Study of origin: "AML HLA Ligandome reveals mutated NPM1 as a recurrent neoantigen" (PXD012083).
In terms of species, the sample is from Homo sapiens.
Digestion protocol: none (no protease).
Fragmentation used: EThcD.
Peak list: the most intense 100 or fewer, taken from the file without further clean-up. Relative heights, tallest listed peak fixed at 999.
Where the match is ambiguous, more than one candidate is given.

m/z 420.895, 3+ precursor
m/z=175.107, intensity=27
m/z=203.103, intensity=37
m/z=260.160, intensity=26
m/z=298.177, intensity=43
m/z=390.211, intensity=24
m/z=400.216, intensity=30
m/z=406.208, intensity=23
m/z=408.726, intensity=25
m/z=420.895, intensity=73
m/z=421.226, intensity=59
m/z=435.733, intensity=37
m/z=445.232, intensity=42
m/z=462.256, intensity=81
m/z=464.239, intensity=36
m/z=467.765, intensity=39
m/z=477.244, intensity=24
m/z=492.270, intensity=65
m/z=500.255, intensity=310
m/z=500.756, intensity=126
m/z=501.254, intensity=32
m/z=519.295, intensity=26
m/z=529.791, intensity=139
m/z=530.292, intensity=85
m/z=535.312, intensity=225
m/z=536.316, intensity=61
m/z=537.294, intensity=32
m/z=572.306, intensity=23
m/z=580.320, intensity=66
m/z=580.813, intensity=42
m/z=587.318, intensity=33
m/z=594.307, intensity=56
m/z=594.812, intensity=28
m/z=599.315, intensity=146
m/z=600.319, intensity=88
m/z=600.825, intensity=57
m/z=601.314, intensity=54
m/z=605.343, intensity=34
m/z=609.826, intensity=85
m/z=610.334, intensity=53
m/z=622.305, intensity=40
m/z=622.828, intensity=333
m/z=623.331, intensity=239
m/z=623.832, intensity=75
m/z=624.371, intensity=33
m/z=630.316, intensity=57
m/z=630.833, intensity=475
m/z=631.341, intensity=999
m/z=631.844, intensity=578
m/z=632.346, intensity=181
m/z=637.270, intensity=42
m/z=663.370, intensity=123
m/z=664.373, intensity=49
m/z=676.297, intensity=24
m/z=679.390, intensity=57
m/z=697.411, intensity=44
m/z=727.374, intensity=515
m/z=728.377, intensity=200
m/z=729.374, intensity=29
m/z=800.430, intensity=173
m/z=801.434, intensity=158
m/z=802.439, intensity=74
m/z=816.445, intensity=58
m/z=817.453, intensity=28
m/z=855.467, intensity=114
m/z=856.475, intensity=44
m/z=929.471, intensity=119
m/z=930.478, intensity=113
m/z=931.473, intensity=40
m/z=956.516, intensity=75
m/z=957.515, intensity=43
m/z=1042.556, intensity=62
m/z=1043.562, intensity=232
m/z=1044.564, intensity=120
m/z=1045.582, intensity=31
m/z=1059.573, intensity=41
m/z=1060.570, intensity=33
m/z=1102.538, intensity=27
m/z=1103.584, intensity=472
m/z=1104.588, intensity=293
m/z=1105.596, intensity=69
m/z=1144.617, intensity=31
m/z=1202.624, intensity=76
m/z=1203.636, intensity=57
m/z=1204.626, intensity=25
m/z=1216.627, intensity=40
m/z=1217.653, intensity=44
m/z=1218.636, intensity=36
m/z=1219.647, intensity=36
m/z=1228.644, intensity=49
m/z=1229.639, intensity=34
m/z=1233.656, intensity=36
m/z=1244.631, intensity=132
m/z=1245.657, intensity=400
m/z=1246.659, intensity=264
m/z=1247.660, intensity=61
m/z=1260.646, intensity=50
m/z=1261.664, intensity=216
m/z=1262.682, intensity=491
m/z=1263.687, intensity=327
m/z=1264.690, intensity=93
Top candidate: TTLEHQKTFR, 0.99
Formula: C55H89N17O17; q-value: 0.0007; From protein: Eukaryotic translation initiation factor 3 subunit I (EIF3I, Q13347); Residues: 218-227
Annotation: a2 at 175.107, b2 at 203.103, b3-H2O at 298.177, y6-NH3++ at 400.216, y3-NH3 at 406.208, y6++ at 408.726, parent+++ at 420.895, parent+++ isotope at 421.226, b4 at 445.232, c4 at 462.256, y7-H2O++ at 464.239, y8++ at 529.791, y8++ isotope at 530.292, z4 at 535.312, z4+H at 536.316, z9++ at 572.306, y9++ at 580.320, c5 at 599.315, c5 isotope at 600.319, z5 at 663.370, z5+H at 664.373, y5 at 679.390, c6 at 727.374, c6 isotope at 728.377, c6 2nd isotope at 729.374, z6 at 800.430, z6+H at 801.434, z6+H isotope at 802.439, y6 at 816.445, y6 isotope at 817.453, c7 at 855.467, c7 isotope at 856.475, z7 at 929.471, z7+H at 930.478, z7+H isotope at 931.473, c8 at 956.516, c8 isotope at 957.515, z8 at 1042.556, z8+H at 1043.562, z8+H isotope at 1044.564, c9 at 1103.584, c9 isotope at 1104.588, c9 2nd isotope at 1105.596, z9+H at 1144.617